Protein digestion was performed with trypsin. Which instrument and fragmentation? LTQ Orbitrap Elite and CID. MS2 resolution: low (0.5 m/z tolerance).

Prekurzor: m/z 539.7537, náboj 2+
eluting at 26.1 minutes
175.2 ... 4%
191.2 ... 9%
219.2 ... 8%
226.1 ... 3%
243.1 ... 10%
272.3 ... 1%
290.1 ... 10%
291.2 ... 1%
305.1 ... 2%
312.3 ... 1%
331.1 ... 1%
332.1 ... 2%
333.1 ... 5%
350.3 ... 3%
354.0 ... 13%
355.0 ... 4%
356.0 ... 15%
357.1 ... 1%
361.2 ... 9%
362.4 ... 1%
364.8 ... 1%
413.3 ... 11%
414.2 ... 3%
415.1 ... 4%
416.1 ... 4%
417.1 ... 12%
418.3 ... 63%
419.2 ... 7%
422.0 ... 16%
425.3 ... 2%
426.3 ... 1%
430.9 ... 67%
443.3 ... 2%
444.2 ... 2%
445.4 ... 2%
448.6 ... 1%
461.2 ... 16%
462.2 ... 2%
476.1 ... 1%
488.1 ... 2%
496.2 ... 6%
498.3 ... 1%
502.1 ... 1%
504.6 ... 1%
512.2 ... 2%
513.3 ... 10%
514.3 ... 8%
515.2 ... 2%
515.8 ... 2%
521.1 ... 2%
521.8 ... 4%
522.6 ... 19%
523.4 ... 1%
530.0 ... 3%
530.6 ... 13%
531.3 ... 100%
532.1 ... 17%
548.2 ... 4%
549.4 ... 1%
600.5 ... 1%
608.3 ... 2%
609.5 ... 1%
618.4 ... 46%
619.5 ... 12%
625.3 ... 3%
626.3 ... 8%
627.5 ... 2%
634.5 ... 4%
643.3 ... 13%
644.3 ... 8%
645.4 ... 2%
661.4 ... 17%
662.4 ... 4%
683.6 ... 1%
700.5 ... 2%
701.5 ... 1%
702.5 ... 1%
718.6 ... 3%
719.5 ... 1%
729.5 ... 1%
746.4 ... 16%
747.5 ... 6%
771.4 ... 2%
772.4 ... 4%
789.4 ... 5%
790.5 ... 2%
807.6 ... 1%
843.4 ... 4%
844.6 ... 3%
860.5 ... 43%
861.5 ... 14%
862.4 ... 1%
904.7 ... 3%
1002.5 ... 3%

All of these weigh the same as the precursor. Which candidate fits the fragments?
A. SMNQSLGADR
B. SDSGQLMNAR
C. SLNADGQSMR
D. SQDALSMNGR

The answer is A, SMNQSLGADR. The b and y ions that match come to 18 for A, 6 for B, 5 for C and 5 for D.

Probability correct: 0.99
Interpreted peaks: 430.9: y8++ | 418.3: y4 | 618.4: y6 | 860.5: y8 | 661.4: b6 | 746.4: y7 | 461.2: b4 | 861.5: y8 M+1 | 643.3: b6-H2O | 530.6: parent-H2O++ | 619.5: y6 M+1 | 290.1: y2 | 513.3: y5-H2O | 191.2: a2 | 361.2: y3 | 219.2: b2 | 419.2: y4 M+1 | 747.5: y7 M+1 | 789.4: b8 | 333.1: b3 | 843.4: y8-NH3 | 772.4: b8-NH3 | 548.2: b5 | 662.4: b6 M+1 | 175.2: y1 | 844.6: y8-NH3 M+1 | 444.2: b4-NH3 | 771.4: b8-H2O | 462.2: b4 M+1 | 790.5: b8 M+1 | 362.4: y3 M+1 | 549.4: b5 M+1